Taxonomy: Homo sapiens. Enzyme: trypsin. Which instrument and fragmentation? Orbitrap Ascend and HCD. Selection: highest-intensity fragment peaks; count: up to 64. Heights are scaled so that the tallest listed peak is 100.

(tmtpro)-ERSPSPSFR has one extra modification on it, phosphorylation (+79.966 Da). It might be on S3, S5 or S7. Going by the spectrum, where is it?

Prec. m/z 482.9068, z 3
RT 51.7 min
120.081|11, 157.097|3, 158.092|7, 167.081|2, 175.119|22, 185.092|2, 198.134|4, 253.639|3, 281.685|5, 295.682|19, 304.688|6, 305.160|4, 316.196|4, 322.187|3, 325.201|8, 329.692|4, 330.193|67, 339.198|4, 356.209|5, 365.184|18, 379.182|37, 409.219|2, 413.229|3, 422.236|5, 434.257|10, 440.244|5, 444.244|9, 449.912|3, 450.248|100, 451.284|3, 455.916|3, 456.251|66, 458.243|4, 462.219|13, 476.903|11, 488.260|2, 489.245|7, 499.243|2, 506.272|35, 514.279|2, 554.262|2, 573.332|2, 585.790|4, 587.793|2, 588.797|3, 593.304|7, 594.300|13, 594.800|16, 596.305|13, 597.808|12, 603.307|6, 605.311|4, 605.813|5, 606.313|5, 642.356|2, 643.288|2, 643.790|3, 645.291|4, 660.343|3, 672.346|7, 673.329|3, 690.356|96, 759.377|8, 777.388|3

The modification is located at S3, i.e. (tmtpro)-ERS(ph)PSPSFR. Fits S3, not S5: b(3)(2+) at 379.182, y(5) at 593.304 and y(6) at 690.356. The modification must be on S3, not on S7, to fit b(3)(2+) at 379.182, y(4) at 506.272 and y(6) at 690.356.

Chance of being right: 99%
Fragment matches: 120.081 (immonium F), 157.097 (int PS-CO), 158.092 (y(1)-NH3), 167.081 (int PS-H2O), 175.119 (y(1)), 185.092 (int PS), 253.639 (y(4)(2+)), 295.682 (b(2)(2+)), 305.160 (y(2)-NH3), 322.187 (y(2)), 330.193 (b(3)-H3PO4(2+)), 379.182 (b(3)(2+)), 409.219 (y(3)), 422.236 (b(5)-H3PO4(2+)), 434.257 (b(1)), 450.248 (precursor-H3PO4(3+)), 458.243 (y(8)-H3PO4(2+)), 462.219 (b(5)-H2O(2+)), 476.903 (precursor-H2O(3+)), 488.260 (y(4)-H2O), 489.245 (y(4)-NH3), 506.272 (y(4)), 514.279 (b(7)-H3PO4(2+)), 554.262 (b(7)-H2O(2+)), 573.332 (b(2)-NH3), 593.304 (y(5)), 672.346 (y(6)-H2O), 673.329 (y(6)-NH3), 690.356 (y(6)), 759.377 (y(7)-H3PO4)